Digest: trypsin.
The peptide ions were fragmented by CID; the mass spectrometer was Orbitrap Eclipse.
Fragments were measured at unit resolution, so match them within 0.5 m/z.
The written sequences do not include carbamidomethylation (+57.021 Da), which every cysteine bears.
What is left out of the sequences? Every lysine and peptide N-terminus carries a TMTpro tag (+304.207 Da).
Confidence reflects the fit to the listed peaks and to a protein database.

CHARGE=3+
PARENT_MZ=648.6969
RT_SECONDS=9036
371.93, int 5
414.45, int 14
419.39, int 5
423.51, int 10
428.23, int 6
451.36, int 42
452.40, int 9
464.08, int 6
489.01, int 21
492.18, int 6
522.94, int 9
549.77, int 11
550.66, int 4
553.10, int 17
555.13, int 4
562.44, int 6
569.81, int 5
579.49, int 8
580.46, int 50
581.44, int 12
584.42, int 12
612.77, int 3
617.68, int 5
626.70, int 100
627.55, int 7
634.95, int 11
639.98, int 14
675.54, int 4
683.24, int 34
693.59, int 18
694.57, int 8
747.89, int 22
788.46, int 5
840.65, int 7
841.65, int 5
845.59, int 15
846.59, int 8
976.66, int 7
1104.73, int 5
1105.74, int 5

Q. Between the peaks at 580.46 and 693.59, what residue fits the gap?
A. The gap comes to 113.13. The residue that fits is leucine or isoleucine (L/I), residue mass 113.08.

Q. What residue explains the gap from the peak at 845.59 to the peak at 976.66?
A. The match is methionine (M): gap 131.07, residue mass 131.04.

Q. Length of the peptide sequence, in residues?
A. Number of residues: 11.

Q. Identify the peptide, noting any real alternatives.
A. NPETVMQFLEK, probability 0.99

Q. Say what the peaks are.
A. {"b8^2+": 626.70, "y2": 580.46, "y1": 451.36, "b9^2+": 683.24, "b6^2+": 489.01, "y3": 693.59, "b7^2+": 553.10, "b5": 845.59, "b5-H2O^2+": 414.45, "y2 iso1": 581.44, "b5^2+": 423.51, "y1 iso1": 452.40, "y3 iso1": 694.57, "b5 iso1": 846.59, "b6": 976.66, "y4": 840.65, "y2-H2O": 562.44, "b7": 1104.73, "b1": 419.39, "y3-H2O": 675.54}

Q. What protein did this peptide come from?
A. Mitochondrial intermediate peptidase (MIPEP, Q99797), residues 313 to 323.